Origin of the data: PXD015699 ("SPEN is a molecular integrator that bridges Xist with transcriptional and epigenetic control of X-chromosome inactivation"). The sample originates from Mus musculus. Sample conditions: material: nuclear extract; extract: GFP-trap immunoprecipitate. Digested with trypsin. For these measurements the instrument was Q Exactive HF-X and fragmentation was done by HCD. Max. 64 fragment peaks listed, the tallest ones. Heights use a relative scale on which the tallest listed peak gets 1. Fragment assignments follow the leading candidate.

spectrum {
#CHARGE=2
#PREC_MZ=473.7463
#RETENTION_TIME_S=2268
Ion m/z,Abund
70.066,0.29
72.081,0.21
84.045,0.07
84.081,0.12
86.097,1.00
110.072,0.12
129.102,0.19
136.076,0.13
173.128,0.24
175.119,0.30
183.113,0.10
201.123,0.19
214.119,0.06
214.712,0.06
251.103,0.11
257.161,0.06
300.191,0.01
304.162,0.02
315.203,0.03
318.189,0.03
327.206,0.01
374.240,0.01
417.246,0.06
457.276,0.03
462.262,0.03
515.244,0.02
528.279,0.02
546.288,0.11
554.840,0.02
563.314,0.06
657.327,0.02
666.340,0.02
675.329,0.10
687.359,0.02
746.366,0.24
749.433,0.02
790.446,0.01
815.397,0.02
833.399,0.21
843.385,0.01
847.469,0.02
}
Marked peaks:
  175.12 y1 +R
  304.16 y2 +E
  417.25 y3 +L
  546.29 y4 +E
  675.33 y5 +E
  746.37 y6 +A
  833.40 y7 +S
  201.12 b2 +LS
  528.28 y4-H2O
  657.33 y5-H2O
  183.11 b2-H2O
  173.13 a2
  84.05 Imm-E-H2O
  86.10 Imm-L/I
Putative peptide: LSAEELER - 99%
Chemical formula: C39H67N11O16 | Precursor mass error: +1.4 ppm | Protein match: Pre-mRNA-splicing factor CWC25 homolog (Cwc25, Q9DBF7) | Location: 327-334 | Stretches of unproven order: none